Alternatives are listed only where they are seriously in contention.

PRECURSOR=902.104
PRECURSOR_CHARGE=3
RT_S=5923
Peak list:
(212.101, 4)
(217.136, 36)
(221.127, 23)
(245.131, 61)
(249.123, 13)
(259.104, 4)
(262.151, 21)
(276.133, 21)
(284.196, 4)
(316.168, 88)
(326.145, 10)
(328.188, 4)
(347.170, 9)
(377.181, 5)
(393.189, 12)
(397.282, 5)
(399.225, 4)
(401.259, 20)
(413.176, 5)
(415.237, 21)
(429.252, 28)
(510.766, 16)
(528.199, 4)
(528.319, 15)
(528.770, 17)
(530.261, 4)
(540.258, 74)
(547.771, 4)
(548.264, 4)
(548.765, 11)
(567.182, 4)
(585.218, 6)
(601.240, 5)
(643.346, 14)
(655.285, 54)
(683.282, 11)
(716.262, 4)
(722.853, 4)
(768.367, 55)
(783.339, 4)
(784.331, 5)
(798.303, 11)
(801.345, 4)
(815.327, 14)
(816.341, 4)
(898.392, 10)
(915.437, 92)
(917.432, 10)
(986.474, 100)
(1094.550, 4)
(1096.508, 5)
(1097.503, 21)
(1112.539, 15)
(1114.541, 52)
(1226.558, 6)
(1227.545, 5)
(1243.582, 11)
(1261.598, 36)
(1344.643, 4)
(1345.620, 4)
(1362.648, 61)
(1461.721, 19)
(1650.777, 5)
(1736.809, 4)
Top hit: IMAIVDPNNSGMVTFQAFIDFMSR
Estimated confidence: confident
Formula: C120H186N30O35S3
Matched intensity: 87%
Bond coverage: 18 of 23
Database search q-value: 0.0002
Observed mass: 2703.290 Da
Annotated peaks:
986.474 → y8
915.437 → y7
316.168 → b3
540.258 → y4
245.131 → b2
1362.648 → y11
768.367 → y6
655.285 → y5
1114.541 → y9
1261.598 → y10
217.136 → a2
429.252 → b4
221.127 → int(TF-28)
415.237 → int(MAIV)
1097.503 → y9-17
276.133 → int(FQ)
262.151 → y2
401.259 → a4
1461.721 → y12
1112.539 → b11
528.319 → b5
643.346 → b6
249.123 → int(TF)
393.189 → y3
1243.582 → b12
548.765 → y9-18^2+
326.145 → int(PNN)
347.170 → int(FQA)
1226.558 → b12-17
377.181 → int(TFQ)
601.240 → int(PNNSGM)
413.176 → int(PNNS)
1344.643 → y11-18
1736.809 → y15
1345.620 → y11-17
399.225 → int(AIVD)
284.196 → int(AIV)
212.101 → int(PN)
722.853 → y12-17^2+
328.188 → int(IVD)
259.104 → int(NSG)

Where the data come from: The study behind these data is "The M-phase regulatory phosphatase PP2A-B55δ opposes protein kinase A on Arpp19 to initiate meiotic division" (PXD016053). Sample source (organism): Xenopus laevis. The peptides result from digestion with trypsin. Measured on Q Exactive Plus.